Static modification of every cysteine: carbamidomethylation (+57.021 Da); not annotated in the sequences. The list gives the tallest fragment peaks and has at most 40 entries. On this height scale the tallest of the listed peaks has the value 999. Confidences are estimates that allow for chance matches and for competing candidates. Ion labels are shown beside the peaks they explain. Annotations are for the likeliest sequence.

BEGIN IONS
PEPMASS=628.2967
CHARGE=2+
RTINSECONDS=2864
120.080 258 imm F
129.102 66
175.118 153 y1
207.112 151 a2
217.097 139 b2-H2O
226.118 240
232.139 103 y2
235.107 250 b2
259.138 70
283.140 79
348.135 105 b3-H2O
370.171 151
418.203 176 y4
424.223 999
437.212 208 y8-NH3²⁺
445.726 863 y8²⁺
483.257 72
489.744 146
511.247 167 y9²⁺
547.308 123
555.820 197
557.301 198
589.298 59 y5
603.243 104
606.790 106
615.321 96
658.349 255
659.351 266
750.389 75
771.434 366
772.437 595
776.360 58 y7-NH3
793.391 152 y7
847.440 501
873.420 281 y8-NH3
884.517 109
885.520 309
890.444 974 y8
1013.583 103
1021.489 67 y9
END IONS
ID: FSMPGFK(+43.01)GEGR
Probability correct: 90%
Mods: carbamylation on K7
Elemental formula: C55H82N16O16S
Calculated monoisotopic mass: 1254.5815 Da
From protein: Neuroblast differentiation-associated protein AHNAK (AHNAK, Q09666)
Organism: Homo sapiens
Neutral mass: 1254.579 Da
Residues the ladder does not order: F1-S2, G5-F6, G8-E9

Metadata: The sample derives from Homo sapiens. Experimental condition: material: colon biopsy tissue; clinical group: severe ulcerative colitis; treatment: none (no infliximab history). Digestion was done with trypsin. Measured on Orbitrap Exploris 480 (HCD).